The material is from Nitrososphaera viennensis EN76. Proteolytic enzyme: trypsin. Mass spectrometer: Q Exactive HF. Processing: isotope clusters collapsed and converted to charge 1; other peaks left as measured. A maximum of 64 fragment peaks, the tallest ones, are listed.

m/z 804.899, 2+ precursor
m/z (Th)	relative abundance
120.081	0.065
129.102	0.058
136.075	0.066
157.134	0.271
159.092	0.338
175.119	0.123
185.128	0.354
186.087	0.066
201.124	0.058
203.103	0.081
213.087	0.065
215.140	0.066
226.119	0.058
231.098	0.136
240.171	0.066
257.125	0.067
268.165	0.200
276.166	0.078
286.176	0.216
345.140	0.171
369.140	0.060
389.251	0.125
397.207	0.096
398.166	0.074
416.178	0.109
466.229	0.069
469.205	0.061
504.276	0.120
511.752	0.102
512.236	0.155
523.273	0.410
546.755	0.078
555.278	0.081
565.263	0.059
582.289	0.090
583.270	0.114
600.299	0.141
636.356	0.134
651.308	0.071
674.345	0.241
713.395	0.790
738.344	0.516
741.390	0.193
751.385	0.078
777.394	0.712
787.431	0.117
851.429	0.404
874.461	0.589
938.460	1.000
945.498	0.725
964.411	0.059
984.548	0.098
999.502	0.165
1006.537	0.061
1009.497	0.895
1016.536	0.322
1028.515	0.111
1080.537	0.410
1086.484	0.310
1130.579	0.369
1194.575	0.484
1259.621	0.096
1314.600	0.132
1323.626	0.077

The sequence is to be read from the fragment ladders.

Precursor (2+) at m/z 804.899: neutral mass 1607.783 Da.

The y ladder begins at 19.018 (water plus a proton) and is read from the C-terminus:
y1 175.119: +156.101 = R
y2 276.166: +101.047 = T
y3 389.251: +113.085 = L/I
y4 504.276: +115.025 = D
y5 651.308: +147.032 = M(+15.99)
y6 738.344: +87.036 = S
y7 851.429: +113.085 = L/I
y8 938.460: +87.031 = S
y9 1009.497: +71.037 = A
y10 1080.537: +71.040 = A
y11 1194.575: +114.038 = N
y12 1323.626: +129.051 = E
From the final y ion to the whole peptide (MH+): 285.16 = a gap that fits V + W (order open)

b series, N-terminal residue first, counted from a proton (1.007):
b2 185.128: +184.121 = a gap that fits A + L/I (order open)
b3 286.176: +101.048 = T
b 600.299: +314.123 = a gap that fits Q + W (order open)

Sequence with mass gaps: {184.121}TENAASLSM[Oxidation]DLTR. Each L may be isoleucine.

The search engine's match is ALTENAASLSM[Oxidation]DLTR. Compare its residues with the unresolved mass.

Gap 184.121 -> AL (184.121)
The whole peptide comes to 1607.782 Da, against 1607.783 measured.

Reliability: firm, 99%
Fragment annotation: 157.13 a2; 175.12 y1; 185.13 b2; 186.09 int. NA; 201.12 int. SL; 203.10 int. TE-CO; 213.09 int. TE-H2O; 215.14 int. LT; 231.10 int. TE; 257.13 int. NAA; 268.17 b3-H2O; 276.17 y2; 286.18 b3; 345.14 int. TEN; 389.25 y3; 397.21 b4-H2O; 416.18 int. TENA; 504.28 y4; 512.24 b5-NH3; 582.29 b6-H2O; 583.27 b6-NH3; 600.30 b6; 651.31 y5; 674.35 y6-CH4SO; 738.34 y6; 787.43 y7-CH4SO; 851.43 y7; 874.46 y8-CH4SO; 938.46 y8; 945.50 y9-CH4SO; 1009.50 y9; 1016.54 y10-CH4SO; 1080.54 y10; 1130.58 y11-CH4SO; 1194.58 y11; 1259.62 y12-CH4SO; 1323.63 y12